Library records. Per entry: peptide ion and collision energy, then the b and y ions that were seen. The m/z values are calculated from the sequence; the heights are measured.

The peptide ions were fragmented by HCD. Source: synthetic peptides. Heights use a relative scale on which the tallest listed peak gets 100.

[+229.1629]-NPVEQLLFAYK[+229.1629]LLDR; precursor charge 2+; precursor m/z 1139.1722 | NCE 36
(175.119 36) "y1"
(290.146 4) "y2"
(344.213 100) "b1"
(403.230 3) "y3"
(441.266 16) "b2"
(516.314 6) "y4"
(540.334 17) "b3"
(669.377 24) "b4"
(797.435 26) "b5"
(804.987 4) "y11(2+)"
(873.572 6) "y5"
(881.519 3) "b11(2+)"
(910.520 20) "b6"
(938.061 4) "b12(2+)"
(967.569 19) "y14(2+)"
(1023.604 14) "b7"
(1036.635 8) "y6"
(1052.116 12) "b14(2+)"
(1107.672 13) "y7"
(1170.672 8) "b8"
(1241.709 5) "b9"
(1254.741 16) "y8"
(1367.825 16) "y9"
(1480.909 13) "y10"
(1608.968 10) "y11"
(1738.010 8) "y12"

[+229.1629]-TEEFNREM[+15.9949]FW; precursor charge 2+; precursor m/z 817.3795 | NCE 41
(205.097 23) "y1"
(331.218 23) "b1"
(352.166 18) "y2"
(460.260 45) "b2"
(503.761 28) "b6(2+)"
(568.283 12) "b7(2+)"
(589.303 100) "b3"
(736.371 54) "b4"
(850.414 47) "b5"

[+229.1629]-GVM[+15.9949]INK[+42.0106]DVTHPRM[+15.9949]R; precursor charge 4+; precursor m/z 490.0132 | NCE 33
(175.119 4) "y1"
(287.192 4) "b1"
(288.158 2) "y4(2+)"
(356.687 3) "y5(2+)"
(386.260 100) "b2"
(399.877 3) "y9(3+)"
(407.211 11) "y6(2+)"
(437.891 2) "y10(3+)"
(456.745 24) "y7(2+)"
(465.768 9) "b6(2+)"
(475.586 1) "y11(3+)"
(514.259 40) "y8(2+)"
(533.295 70) "b3"
(572.815 4) "b8(2+)"
(575.308 2) "y4"
(599.311 32) "y9(2+)"
(646.380 13) "b4"
(656.333 24) "y10(2+)"
(712.875 4) "y11(2+)"
(760.422 4) "b5"

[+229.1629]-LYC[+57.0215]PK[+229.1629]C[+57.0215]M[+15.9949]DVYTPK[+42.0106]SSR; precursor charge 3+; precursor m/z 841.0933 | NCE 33
(175.119 47) "y1"
(262.151 9) "y2"
(343.254 92) "b1"
(349.183 14) "y3"
(506.318 52) "b2"
(560.833 47) "b5(2+)"
(616.341 70) "y5"
(640.848 29) "b6(2+)"
(666.348 51) "b3"
(714.366 8) "b7(2+)"
(717.389 31) "y6"
(763.401 7) "b4"
(771.880 70) "b8(2+)"
(821.414 19) "b9(2+)"
(880.452 54) "y7"
(902.945 23) "b10(2+)"
(928.466 20) "y13(2+)"
(953.469 20) "b11(2+)"
(979.521 100) "y8"
(1008.481 10) "y14(2+)"
(1090.013 12) "y15(2+)"
(1094.548 18) "y9"

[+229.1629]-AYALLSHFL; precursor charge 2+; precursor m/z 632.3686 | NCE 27
(279.170 10) "y2"
(301.207 2) "b1"
(416.229 16) "y3"
(464.271 2) "b2"
(493.287 100) "b7(2+)"
(503.261 10) "y4"
(535.308 3) "b3"
(566.821 85) "b8(2+)"
(616.345 2) "y5"
(648.392 11) "b4"
(761.476 19) "b5"
(848.508 44) "b6"
(985.567 5) "b7"

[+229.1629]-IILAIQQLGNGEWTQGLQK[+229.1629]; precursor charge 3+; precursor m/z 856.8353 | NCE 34
(343.254 15) "b1"
(376.276 61) "y1"
(456.338 18) "b2"
(504.334 73) "y2"
(569.422 34) "b3"
(617.418 21) "y3"
(640.460 100) "b4"
(674.440 79) "y4"
(753.544 83) "b5"
(802.498 38) "y5"
(881.602 41) "b6"
(903.546 60) "y6"
(1009.661 42) "b7"
(1089.625 27) "y7"
(1122.745 30) "b8"
(1275.689 10) "y9"
(1446.754 13) "y11"

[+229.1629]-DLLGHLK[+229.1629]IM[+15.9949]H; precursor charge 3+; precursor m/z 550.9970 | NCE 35
(156.077 100) "y1"
(303.112 11) "y2"
(345.197 18) "b1"
(383.226 32) "b5(2+)"
(416.196 3) "y3"
(439.768 8) "b6(2+)"
(443.773 3) "y5(2+)"
(458.281 13) "b2"
(512.302 3) "y6(2+)"
(571.365 12) "b3"
(618.397 50) "b7(2+)"
(628.387 35) "b4"
(653.897 2) "y9(2+)"
(674.939 25) "b8(2+)"
(748.457 10) "b9(2+)"
(765.446 9) "b5"
(773.454 2) "y4"
(878.530 4) "b6"

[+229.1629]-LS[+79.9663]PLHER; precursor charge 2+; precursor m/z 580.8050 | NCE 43
(175.119 100) "y1"
(304.162 16) "y2"
(343.254 36) "b1"
(441.220 16) "y3"
(510.253 3) "b2"
(554.305 4) "y4"
(651.357 47) "y5"
(720.389 15) "b4"

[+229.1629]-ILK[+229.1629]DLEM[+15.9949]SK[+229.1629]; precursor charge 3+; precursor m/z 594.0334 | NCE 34
(343.254 11) "b1"
(376.276 7) "y1"
(407.302 7) "b3(2+)"
(456.338 3) "b2"
(463.308 7) "y2"
(464.815 100) "b4(2+)"
(521.357 13) "b5(2+)"
(585.879 15) "b6(2+)"
(610.343 2) "y3"
(659.396 1) "b7(2+)"
(662.881 1) "y7(2+)"
(719.423 4) "y8(2+)"
(739.386 1) "y4"
(852.470 4) "y5"

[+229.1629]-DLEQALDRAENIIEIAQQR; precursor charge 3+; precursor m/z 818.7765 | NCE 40
(175.119 61) "y1"
(303.178 12) "y2"
(345.197 58) "b1"
(431.236 8) "y3"
(458.281 24) "b2"
(502.273 27) "y4"
(585.819 13) "b8(2+)"
(587.324 47) "b3"
(615.357 46) "y5"
(685.859 26) "b10(2+)"
(715.382 44) "b4"
(720.900 73) "y12(2+)"
(742.881 75) "b11(2+)"
(744.400 37) "y6"
(778.413 5) "y13(2+)"
(786.419 57) "b5"
(799.423 64) "b12(2+)"
(834.955 4) "y14(2+)"
(855.965 34) "b13(2+)"
(857.484 52) "y7"
(870.474 9) "y15(2+)"
(899.504 21) "b6"
(920.486 100) "b14(2+)"
(934.503 17) "y16(2+)"
(970.568 23) "y8"
(977.028 18) "b15(2+)"
(999.024 4) "y17(2+)"
(1012.547 14) "b16(2+)"
(1014.531 30) "b7"
(1055.566 53) "y18(2+)"
(1076.576 5) "b17(2+)"
(1084.611 33) "y9"
(1140.605 16) "b18(2+)"
(1213.654 21) "y10"
(1284.691 28) "y11"

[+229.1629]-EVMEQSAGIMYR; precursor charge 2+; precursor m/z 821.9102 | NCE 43
(175.119 63) "y1"
(338.182 9) "y2"
(359.213 100) "b1"
(458.281 45) "b2"
(469.223 6) "y3"
(582.307 4) "y4"
(589.322 30) "b3"
(639.328 6) "y5"
(710.365 4) "y6"
(718.364 24) "b4"
(797.397 7) "y7"
(846.423 10) "b5"
(925.456 5) "y8"
(933.455 9) "b6"
(1004.492 5) "b7"
(1061.513 12) "b8"

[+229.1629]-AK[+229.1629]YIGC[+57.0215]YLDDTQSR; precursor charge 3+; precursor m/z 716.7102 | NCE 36
(175.119 30) "y1"
(262.151 8) "y2"
(301.207 13) "b1"
(329.736 23) "b2(2+)"
(390.210 5) "y3"
(411.268 54) "b3(2+)"
(467.810 43) "b4(2+)"
(491.257 100) "y4"
(496.321 22) "b5(2+)"
(576.336 53) "b6(2+)"
(606.284 57) "y5"
(657.868 39) "b7(2+)"
(658.465 4) "b2"
(714.410 19) "b8(2+)"
(721.311 24) "y6"
(771.923 44) "b9(2+)"
(821.529 6) "b3"
(829.437 60) "b10(2+)"
(834.395 20) "y7"
(879.960 7) "b11(2+)"
(924.462 9) "y13(2+)"
(934.613 4) "b4"
(943.990 3) "b12(2+)"
(987.506 10) "b13(2+)"
(991.634 4) "b5"
(1151.665 4) "b6"
(1157.489 7) "y9"
(1214.511 37) "y10"
(1314.728 2) "b7"
(1327.595 9) "y11"
(1490.658 7) "y12"

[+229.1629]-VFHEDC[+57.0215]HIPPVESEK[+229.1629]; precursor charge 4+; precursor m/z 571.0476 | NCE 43
(307.187 16) "b3(2+)"
(329.239 30) "b1"
(371.708 12) "b4(2+)"
(376.276 100) "y1"
(385.513 11) "b7(3+)"
(429.221 68) "b5(2+)"
(455.559 7) "b9(3+)"
(459.261 6) "y6(2+)"
(476.307 44) "b2"
(505.318 37) "y2"
(507.787 19) "y7(2+)"
(509.237 51) "b6(2+)"
(577.766 95) "b7(2+)"
(592.350 87) "y3"
(613.366 25) "b3"
(634.308 17) "b8(2+)"
(721.393 60) "y4"
(742.409 18) "b4"
(820.461 15) "y5"
(857.435 54) "b5"
(917.514 10) "y6"
(1017.466 47) "b6"
(1154.525 13) "b7"

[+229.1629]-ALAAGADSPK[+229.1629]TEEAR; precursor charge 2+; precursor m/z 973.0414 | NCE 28
(175.119 20) "y1"
(246.156 20) "y2"
(301.207 47) "b1"
(375.199 13) "y3"
(414.291 47) "b2"
(485.328 47) "b3"
(556.366 27) "b4"
(573.819 33) "y8(2+)"
(613.387 13) "b5"
(684.424 7) "b6"
(799.451 73) "b7"
(822.941 7) "y14(2+)"
(885.986 7) "b14(2+)"
(886.483 13) "b8"
(1059.600 20) "y7"
(1146.632 100) "y8"
(1261.659 13) "y9"
(1332.696 7) "y10"
(1389.717 33) "y11"
(1460.754 27) "y12"
(1531.791 27) "y13"
(1570.884 7) "b12"
(1644.875 13) "y14"
(1770.964 13) "b14"